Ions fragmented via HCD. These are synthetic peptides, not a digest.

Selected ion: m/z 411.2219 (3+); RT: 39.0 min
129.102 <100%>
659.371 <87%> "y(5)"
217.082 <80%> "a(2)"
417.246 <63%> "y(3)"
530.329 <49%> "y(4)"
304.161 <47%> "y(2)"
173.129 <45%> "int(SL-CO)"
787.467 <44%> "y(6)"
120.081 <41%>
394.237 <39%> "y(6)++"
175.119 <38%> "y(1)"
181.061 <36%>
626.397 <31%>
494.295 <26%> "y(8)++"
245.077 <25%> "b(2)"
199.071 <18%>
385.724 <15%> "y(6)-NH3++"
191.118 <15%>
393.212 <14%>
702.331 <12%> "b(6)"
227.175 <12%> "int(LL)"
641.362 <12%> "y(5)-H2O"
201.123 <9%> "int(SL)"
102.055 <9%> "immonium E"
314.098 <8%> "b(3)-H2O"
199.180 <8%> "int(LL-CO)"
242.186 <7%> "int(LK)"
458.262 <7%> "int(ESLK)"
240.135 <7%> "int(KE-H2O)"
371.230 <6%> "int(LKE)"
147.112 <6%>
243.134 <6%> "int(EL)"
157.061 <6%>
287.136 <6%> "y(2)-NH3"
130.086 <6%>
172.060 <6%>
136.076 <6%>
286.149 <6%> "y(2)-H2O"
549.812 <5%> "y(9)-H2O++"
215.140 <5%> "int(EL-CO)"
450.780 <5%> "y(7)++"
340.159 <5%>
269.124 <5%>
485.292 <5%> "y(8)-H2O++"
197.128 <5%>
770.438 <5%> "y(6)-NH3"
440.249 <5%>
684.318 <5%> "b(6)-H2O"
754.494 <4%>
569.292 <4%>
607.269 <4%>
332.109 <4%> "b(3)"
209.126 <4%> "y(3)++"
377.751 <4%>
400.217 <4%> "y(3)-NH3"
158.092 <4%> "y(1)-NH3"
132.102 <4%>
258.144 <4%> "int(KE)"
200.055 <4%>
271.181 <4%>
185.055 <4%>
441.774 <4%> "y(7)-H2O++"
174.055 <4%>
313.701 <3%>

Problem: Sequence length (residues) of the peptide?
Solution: 10 residues in total.

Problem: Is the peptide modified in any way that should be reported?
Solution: None.

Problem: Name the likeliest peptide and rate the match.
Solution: DESLKELLER (0.99)

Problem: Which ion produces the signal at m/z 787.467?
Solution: That's y(6) at m/z 787.467, in other words the last 6 residues (KELLER), charge 1+.

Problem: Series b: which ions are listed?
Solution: b2, b3 and b6.

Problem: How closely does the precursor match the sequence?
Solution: The calculated m/z equals 411.2225; accordingly, the error equals -1.4 ppm.